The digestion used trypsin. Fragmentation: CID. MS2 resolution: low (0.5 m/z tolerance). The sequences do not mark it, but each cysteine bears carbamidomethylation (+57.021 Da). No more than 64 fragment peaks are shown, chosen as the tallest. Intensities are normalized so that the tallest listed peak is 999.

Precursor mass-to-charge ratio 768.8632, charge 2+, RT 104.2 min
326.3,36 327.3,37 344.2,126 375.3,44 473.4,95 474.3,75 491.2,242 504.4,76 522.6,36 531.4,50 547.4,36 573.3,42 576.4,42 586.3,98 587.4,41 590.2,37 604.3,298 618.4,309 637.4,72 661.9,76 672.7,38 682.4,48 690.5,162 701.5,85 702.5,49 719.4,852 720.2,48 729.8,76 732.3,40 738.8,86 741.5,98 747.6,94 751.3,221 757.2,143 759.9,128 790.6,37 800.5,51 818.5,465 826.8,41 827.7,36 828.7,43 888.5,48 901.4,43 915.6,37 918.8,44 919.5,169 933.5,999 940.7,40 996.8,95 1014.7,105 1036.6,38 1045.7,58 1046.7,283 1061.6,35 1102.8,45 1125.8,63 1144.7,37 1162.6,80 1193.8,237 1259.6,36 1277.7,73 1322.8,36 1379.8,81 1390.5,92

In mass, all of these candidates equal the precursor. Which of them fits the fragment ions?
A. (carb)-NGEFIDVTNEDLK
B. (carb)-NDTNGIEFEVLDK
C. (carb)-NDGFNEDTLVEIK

A ((carb)-NGEFIDVTNEDLK).

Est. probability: 85%
Labelled peaks: 933.5 [y(8)] | 719.4 [y(6)] | 818.5 [y(7)] | 618.4 [y(5)] | 604.3 [b(5)] | 1046.7 [y(9)] | 491.2 [b(4)] | 1193.8 [y(10)] | 919.5 [b(8)] | 690.5 [y(12)++] | 759.9 [precursor-H2O++] | 344.2 [b(3)] | 586.3 [b(5)-H2O] | 701.5 [y(6)-H2O or b(6)-H2O] | 1379.8 [y(12)] | 1162.6 [b(10)] | 661.9 [y(11)++] | 504.4 [y(4)] | 1277.7 [b(11)] | 720.2 [y(6) M+1] | 375.3 [y(3)] | 901.4 [b(8)-H2O] | 576.4 [a(5)] | 327.3 [b(3)-NH3] | 915.6 [y(8)-H2O] | 1259.6 [b(11)-H2O] | 1322.8 [y(11)] | 326.3 [b(3)-H2O]